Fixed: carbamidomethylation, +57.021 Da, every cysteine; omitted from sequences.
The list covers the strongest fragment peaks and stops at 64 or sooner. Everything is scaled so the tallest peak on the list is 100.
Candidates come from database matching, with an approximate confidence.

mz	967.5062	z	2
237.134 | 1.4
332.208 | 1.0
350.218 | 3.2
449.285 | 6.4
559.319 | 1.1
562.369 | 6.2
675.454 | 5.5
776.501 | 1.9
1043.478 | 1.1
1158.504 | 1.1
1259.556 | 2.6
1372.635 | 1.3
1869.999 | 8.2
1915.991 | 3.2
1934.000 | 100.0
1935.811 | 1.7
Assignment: HVLVILTDM[+15.9949]SSYAEALR
Probability correct: 0.99
Theoretical neutral mass: 1932.9979 Da
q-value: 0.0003
Measured neutral mass: 1932.998 Da
Order taken from the database: H1-V2, M9-Y12, A13-R17
Peak identities: 237.134: b2+; 332.208: b3-H2O+; 350.218: b3+; 449.285: b4+; 559.319: y5+; 562.369: b5+; 675.454: b6+; 776.501: b7+; 1043.478: y9+; 1158.504: y10+; 1259.556: y11+; 1372.635: y12+; 1934.000: parent+

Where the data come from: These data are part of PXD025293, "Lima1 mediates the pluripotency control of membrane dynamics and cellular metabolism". Sample species: Mus musculus. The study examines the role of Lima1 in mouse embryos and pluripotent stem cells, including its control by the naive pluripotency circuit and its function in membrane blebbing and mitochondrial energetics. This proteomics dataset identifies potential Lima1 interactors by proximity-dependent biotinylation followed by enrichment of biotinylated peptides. Conditions of this sample: treatment: proximity-dependent biotinylation of Lima1 interactors; extract: anti-biotin antibody enrichment of biotinylated peptides. Proteins were proteolysed with trypsin. Source instrument: timsTOF Pro. The software merged each recognised isotope cluster into one peak at charge 1.